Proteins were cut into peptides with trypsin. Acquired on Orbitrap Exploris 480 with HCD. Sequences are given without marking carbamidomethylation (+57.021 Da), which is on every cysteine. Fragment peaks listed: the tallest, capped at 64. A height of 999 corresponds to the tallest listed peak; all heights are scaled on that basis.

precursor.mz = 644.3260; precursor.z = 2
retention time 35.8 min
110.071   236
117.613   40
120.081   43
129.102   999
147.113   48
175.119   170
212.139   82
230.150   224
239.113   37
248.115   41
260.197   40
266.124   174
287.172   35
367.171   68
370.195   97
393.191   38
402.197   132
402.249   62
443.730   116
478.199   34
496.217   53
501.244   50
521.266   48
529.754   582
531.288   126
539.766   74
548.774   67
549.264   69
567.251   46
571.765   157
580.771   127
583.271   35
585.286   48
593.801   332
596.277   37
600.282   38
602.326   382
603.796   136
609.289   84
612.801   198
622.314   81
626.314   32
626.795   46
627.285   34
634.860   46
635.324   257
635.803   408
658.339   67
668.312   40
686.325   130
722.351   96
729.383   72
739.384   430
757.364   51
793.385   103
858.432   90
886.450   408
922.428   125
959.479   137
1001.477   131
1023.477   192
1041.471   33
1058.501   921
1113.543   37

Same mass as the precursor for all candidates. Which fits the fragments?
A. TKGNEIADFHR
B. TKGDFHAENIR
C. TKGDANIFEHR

Option: B; peptide: TKGDFHAENIR.

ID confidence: 99%
Identified fragments:
  175.119 y1
  402.249 y3
  531.288 y4
  602.326 y5
  739.384 y6
  370.195 y6²⁺
  886.450 y7
  443.730 y7²⁺
  1001.477 y8
  501.244 y8²⁺
  1058.501 y9
  529.754 y9²⁺
  593.801 y10²⁺
  230.150 b2
  287.172 b3
  402.197 b4
  549.264 b5
  686.325 b6
  757.364 b7
  722.351 y6-NH3
  1041.471 y9-NH3
  585.286 y10-NH3²⁺
  212.139 b2-H2O
  668.312 b6-H2O
  635.324 p-H2O²⁺
  110.071 imm. H
  120.081 imm. F
Probably co-isolated: AGHTEATIDM(ox)AR [z=2] - b3 266.124, b4 367.171, y3 393.191, b5 496.217, b6 567.251, y7 793.385, y8 922.428, y9 1023.477